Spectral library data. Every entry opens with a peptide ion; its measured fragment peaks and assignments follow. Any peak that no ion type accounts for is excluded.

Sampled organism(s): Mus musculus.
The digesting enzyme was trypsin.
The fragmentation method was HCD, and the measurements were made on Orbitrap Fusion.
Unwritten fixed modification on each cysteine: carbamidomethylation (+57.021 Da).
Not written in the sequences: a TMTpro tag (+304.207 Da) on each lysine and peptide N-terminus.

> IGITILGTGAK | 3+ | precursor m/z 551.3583
  141.066 3 "int(GT-H2O)"
  159.077 9 "int(GT)"
  171.113 3 "int(GI)"
  187.144 4 "int(IT-CO)"
  215.139 2 "int(IT)"
  254.151 5 "int(GIT-H2O)"
  272.161 2 "int(GIT)"
  284.197 2 "int(ILG)"
  305.215 10 "cleaved tag"
  331.712 4 "y4-H2O++"
  360.223 17 "y5-H2O++"
  390.304 5 "a1"
  416.767 2 "y6-H2O++"
  418.300 22 "b1"
  451.321 55 "y1"
  475.321 26 "b2"
  522.359 31 "y2"
  560.411 9 "a3"
  579.381 43 "y3"
  588.406 41 "b3"
  661.457 2 "a4"
  671.443 66 "b4-H2O"
  680.429 12 "y4"
  689.454 100 "b4"
  719.440 20 "y5-H2O"
  737.451 30 "y5"
  774.542 10 "a5"
  784.528 27 "b5-H2O"
  802.538 48 "b5"
  832.524 8 "y6-H2O"
  850.534 4 "y6"
  915.622 8 "b6"
  972.642 4 "b7"
P(correct): 99%

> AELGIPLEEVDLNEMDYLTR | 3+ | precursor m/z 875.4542
  102.055 2 "imm. E"
  136.076 6 "imm. Y"
  175.119 8 "y1"
  183.150 23 "int(IP-CO)"
  197.128 2 "int(LT-H2O)"
  201.124 3 "int(EV-CO)"
  211.144 24 "int(IP)"
  215.139 2 "int(LT)"
  216.098 2 "int(NE-CO)"
  228.135 2 "int(LN)"
  229.118 3 "int(EV)"
  241.082 3 "int(EE-H2O)"
  243.134 3 "int(EL)"
  244.093 5 "int(NE)"
  259.093 7 "int(EE)"
  259.140 3 "y2-NH3"
  276.167 7 "y2"
  305.216 5 "cleaved tag"
  340.187 28 "int(PLE)"
  348.257 2 "a1"
  376.253 12 "b1"
  389.251 6 "y3"
  469.231 19 "int(PLEE)"
  477.301 2 "a2"
  505.296 15 "b2"
  552.315 26 "y4"
  618.379 14 "b3"
  667.343 8 "y5"
  675.401 87 "b4"
  683.326 11 "int(PLEEVD)"
  760.491 22 "a5"
  788.486 100 "b5"
  798.384 12 "y6"
  927.425 8 "y7"
  998.619 3 "b7"
  1024.445 3 "y8-NH3"
  1041.467 24 "y8"
  1154.552 16 "y9"
  1252.561 4 "y10-NH3"
  1256.700 2 "b9"
  1269.579 32 "y10"
  1368.649 8 "y11"
  1497.688 7 "y12"
  1626.733 5 "y13"
P(correct): 99%